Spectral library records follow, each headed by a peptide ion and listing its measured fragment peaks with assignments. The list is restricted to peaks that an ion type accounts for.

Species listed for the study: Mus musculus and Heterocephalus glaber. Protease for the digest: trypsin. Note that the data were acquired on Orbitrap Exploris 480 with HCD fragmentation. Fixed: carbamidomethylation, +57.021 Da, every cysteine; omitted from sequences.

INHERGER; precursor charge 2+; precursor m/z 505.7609
  110.071|0.147 <Imm-H>
  112.087|0.086 <Imm-R-NH3>
  175.119|0.507 <y1>
  211.107|0.058 <b2-NH3>
  228.134|0.055 <b2>
  252.110|0.060 <internal NH>
  259.146|0.069 <y4^2+>
  267.109|0.039 <internal HE>
  348.168|0.047 <b3-NH3>
  361.184|0.176 <y3>
  365.193|0.133 <b3>
  383.684|0.450 <y6-NH3^2+>
  392.196|0.259 <y6^2+>
  418.705|0.034 <b7^2+>
  440.705|0.457 <y7-NH3^2+>
  449.218|0.349 <y7^2+>
  466.241|0.036 <a4>
  477.213|0.034 <b4-NH3>
  494.236|0.094 <b4>
  496.755|0.237 <p-H2O^2+>
  497.248|1.000 <p-NH3^2+>
  500.257|0.139 <y4-NH3>
  517.285|0.126 <y4>
  629.301|0.289 <y5-NH3>
  646.326|0.049 <y5>
  650.338|0.044 <b5>
  766.361|0.314 <y6-NH3>
  783.389|0.052 <y6>
  808.407|0.229 <a7>
  819.381|0.045 <b7-NH3>
  836.401|0.414 <b7>
  880.404|0.170 <y7-NH3>
Match confidence: 0.99

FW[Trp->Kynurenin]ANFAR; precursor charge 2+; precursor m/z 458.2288
  112.088|0.011 <Imm-R-NH3>
  120.081|0.858 <Imm-F>
  158.093|0.022 <y1-NH3>
  175.119|0.108 <y1>
  186.088|0.031 <internal AN>
  229.131|0.029 <y2-NH3>
  246.157|0.058 <y2>
  262.118|0.023 <internal W[Trp->Kynurenin]A>
  333.158|0.055 <internal ANF>
  338.151|0.068 <b2>
  376.201|0.046 <y3-NH3>
  393.225|0.081 <y3>
  409.188|0.017 <b3>
  449.225|0.019 <p-H2O^2+>
  490.241|0.061 <y4-NH3>
  507.268|0.223 <y4>
  561.282|0.047 <y5-NH3>
  578.305|1.000 <y5>
  751.356|0.110 <y6-NH3>
  768.379|0.235 <y6>
Match confidence: 0.90